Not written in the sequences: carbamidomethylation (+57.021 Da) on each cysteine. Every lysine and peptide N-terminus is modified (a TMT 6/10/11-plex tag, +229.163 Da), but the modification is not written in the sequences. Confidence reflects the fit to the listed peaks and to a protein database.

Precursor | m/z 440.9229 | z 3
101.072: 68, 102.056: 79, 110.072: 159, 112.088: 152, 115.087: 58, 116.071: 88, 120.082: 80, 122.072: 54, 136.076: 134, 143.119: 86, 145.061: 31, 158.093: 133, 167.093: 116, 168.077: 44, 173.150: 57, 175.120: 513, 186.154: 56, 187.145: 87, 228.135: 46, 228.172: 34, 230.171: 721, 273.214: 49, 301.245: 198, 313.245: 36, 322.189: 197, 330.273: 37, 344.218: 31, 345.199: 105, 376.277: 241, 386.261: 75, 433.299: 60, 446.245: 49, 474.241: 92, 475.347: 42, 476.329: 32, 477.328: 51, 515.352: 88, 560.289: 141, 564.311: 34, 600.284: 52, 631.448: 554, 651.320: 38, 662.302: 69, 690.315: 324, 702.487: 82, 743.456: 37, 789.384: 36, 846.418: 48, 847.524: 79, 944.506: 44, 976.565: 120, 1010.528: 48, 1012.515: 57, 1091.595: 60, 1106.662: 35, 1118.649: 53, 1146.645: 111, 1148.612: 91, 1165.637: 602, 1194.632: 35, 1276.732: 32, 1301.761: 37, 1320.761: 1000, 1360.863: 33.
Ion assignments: imm. E = 102.056, imm. R-NH3 = 112.088, y1-NH3 = 158.093, y1 = 175.120, cleaved tag = 230.171, b1 = 345.199, a2 = 446.245, b2 = 474.241, y2-NH3 = 515.352, y3 = 631.448, b4 = 690.315, b5 = 789.384, y5 = 847.524, y6 = 976.565, a6 = 1118.649, b6 = 1146.645, p = 1320.761
Candidates, best first:
* DETDVKR (prob. 98%)
Formula: C50[13C]8H99N13[15N]2O19 | Calculated monoisotopic mass: 1319.7451 Da | Backbone bonds with an ion: 5 of 6 | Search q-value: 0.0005 | Protein match: DUF47 domain-containing protein (H16_A2274, Q0K9F0) | Species: Cupriavidus necator | Precursor neutral mass: 1319.747 Da | Residues the ladder does not order: T3-D4

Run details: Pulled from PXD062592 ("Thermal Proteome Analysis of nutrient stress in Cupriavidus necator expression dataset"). The origin of the sample is Cupriavidus necator H16. Sample conditions: strain: H16; material: cells. Enzyme: trypsin. Instrument | Q Exactive. Fragment m/z values are singly charged equivalents where a charge could be assigned, and as recorded otherwise.